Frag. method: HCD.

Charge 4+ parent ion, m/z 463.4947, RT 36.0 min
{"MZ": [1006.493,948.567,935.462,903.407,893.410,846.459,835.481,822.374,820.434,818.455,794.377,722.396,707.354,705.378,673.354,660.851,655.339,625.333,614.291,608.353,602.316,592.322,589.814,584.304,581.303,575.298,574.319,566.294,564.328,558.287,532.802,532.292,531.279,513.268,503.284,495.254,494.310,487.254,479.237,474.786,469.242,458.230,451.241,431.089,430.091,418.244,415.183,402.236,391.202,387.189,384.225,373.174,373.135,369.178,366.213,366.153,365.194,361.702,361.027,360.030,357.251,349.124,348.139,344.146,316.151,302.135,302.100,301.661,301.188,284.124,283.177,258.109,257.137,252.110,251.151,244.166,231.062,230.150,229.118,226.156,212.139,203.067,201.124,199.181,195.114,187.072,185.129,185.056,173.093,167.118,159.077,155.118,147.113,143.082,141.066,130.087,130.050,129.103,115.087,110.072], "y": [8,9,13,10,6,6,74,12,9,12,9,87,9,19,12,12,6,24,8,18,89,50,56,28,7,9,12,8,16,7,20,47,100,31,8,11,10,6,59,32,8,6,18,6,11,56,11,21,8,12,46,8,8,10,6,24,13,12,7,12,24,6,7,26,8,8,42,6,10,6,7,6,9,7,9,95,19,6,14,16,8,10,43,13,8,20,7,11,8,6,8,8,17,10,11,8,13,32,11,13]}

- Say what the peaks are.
  y1 = 147.113, y2 = 244.166, y3 = 357.251, y4 = 494.310, y5 = 608.353, y6 = 722.396, y6++ = 361.702, y7 = 835.481, y7++ = 418.244, y8 = 948.567, y8++ = 474.786, y10++ = 589.814, y11++ = 625.333, y12++ = 660.851, b2 = 230.150, b3 = 301.188, b4 = 402.236, b5 = 531.279, b6 = 602.316, b6++ = 301.661, b7 = 673.354, b9 = 903.407, y1-H2O = 129.103, y1-NH3 = 130.087, y2-H2O = 226.156, y7-NH3 = 818.455, y10-NH3++ = 581.303, b2-H2O = 212.139, b3-H2O = 283.177, b4-H2O = 384.225, b5-H2O = 513.268, b5-H2O++ = 257.137, b6-H2O = 584.304, b7-H2O = 655.339, a5 = 503.284, a6 = 574.319, internal AA-CO = 115.087, internal AA = 143.082, internal AD-CO = 159.077, internal TA = 173.093, internal AD = 187.072, internal DI-CO = 201.124, internal DD-CO = 203.067, internal DI = 229.118, internal DD = 231.062, internal HL = 251.151, internal NH = 252.110, internal AAD = 258.109, internal ATE-H2O = 284.124, internal ADD = 302.100, internal ATE = 302.135, internal DDI = 344.146, internal NHL = 365.194, internal NNH = 366.153, internal AADD = 373.135, internal ATEA = 373.174, internal ADDI = 415.183, internal INNH = 479.237, imm. H = 110.072

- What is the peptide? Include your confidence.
  - KTATEAADDIINNHLPK | 99%

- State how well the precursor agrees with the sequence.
  Calculated m/z 463.4956 implies an error of -2.0 ppm.

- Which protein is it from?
  Probable imidazolonepropionase (AMDHD1, Q96NU7), residues 198 to 214.

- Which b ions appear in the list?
  b2, b3, b4, b5, b6, b7 and b9.